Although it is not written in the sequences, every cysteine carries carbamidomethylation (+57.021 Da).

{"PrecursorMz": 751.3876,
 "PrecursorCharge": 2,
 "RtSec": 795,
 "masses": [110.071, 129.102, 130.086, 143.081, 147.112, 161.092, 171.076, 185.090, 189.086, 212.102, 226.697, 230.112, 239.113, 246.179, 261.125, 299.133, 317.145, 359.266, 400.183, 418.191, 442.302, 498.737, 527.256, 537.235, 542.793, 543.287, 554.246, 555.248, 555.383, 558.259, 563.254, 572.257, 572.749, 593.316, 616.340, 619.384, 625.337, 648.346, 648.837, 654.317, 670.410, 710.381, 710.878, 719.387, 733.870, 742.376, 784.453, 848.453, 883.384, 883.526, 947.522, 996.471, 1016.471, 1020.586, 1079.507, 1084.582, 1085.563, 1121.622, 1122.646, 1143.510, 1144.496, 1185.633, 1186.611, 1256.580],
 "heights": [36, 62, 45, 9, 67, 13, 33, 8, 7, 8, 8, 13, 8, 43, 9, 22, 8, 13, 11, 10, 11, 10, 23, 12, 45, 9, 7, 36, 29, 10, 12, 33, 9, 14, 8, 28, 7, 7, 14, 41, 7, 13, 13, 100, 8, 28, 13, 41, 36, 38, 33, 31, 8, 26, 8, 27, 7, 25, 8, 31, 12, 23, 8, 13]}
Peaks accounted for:
- 719.387: p-CH4SO^2+
- 147.112: y1
- 129.102: y1-H2O
- 542.793: y9^2+
- 130.086: y1-NH3
- 246.179: y2
- 848.453: y7
- 654.317: b6
- 883.526: y8-CH4SO
- 555.248: b5
- 110.071: imm(H)
- 883.384: b8
- 947.522: y8
- 171.076: b2-H2O
- 572.257: b10^2+
- 1143.510: b10
- 996.471: b9
- 555.383: y5-CH4SO
- 619.384: y5
- 742.376: p-H2O^2+
- 1084.582: y9
- 1020.586: y9-CH4SO
- 1121.622: y10-CH4SO
- 527.256: a5
- 1185.633: y10
- 299.133: b3-H2O
- 648.837: y11-NH3^2+
- 593.316: y10^2+
- 1256.580: b11
- 784.453: y7-CH4SO
- 359.266: y3
- 161.092: a2
- 230.112: TQ internal
- 563.254: b10-H2O^2+
- 537.235: b5-H2O
- 442.302: y4-CH4SO
- 400.183: b4-H2O
- 498.737: b9^2+
- 418.191: b4
- 261.125: LM(+15.99) internal
- 317.145: b3
- 212.102: TQ-H2O internal
- 239.113: TH internal
- 1079.507: b10-CH4SO
- 648.346: y11-H2O^2+
- 670.410: y6-CH4SO
- 189.086: b2
Match: STQTHVNDLM(+15.99)LVK
Probability: 99%
Elemental formula: C63H108N18O22S
Calculated mass: 1500.7606 Da
Mass error: +0.0 ppm
Share of listed intensity explained: 89%
Backbone bonds with an ion: 10 of 12

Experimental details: In terms of species, the sample is from Homo sapiens. How were the ions fragmented? By HCD.